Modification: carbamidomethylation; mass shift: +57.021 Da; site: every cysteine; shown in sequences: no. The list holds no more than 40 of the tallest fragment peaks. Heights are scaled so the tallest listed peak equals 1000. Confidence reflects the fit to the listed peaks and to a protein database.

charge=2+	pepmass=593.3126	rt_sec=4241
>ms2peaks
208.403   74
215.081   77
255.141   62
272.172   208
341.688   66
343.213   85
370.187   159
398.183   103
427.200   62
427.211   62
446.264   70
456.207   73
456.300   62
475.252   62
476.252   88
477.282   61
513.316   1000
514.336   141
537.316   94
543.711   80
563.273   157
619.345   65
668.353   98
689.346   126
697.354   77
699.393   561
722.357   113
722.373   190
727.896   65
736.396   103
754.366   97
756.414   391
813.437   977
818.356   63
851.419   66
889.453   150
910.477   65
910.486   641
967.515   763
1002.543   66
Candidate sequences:
1) AFGPGGWGLAPR	high, 99%
Modifications: none | Molecular formula: C56H80N16O13 | Calculated monoisotopic mass: 1184.6091 Da | Precursor mass error: +1.3 ppm | Explained intensity: 65% | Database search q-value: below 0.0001 | Taxon: Schizosaccharomyces pombe | Stretches of unproven order: A1-F2, P11-R12
Annotation: 272.172: y2 +PR, 343.213: y3 +A, 456.300: y4 +L, 513.316: y5 +G, 699.393: y6 +W, 756.414: y7 +G, 813.437: y8 +G, 910.486: y9 +P, 967.515: y10 +G, 255.141: y2-NH3, 341.688: y6-NH3^2, 398.183: int PGGW

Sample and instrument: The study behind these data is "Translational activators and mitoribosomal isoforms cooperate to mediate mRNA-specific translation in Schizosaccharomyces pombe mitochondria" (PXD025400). Sampled organism(s): Schizosaccharomyces pombe 927. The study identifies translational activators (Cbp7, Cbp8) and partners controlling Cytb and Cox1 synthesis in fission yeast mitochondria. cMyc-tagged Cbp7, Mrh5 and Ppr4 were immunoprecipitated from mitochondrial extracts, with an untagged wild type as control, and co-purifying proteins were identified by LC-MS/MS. Anti-cMyc immunoprecipitation from mitochondria (Mg2+), short SDS-PAGE migration, Coomassie staining, in-gel trypsin digestion; nanoElute C18 Aurora column 100 min gradient, timsTOF Pro PASEF DDA, m/z 100-1700. Sample details: material: mitochondria; extract: anti-cMyc immunoprecipitate. The digest was prepared with trypsin. The instrument used was timsTOF Pro.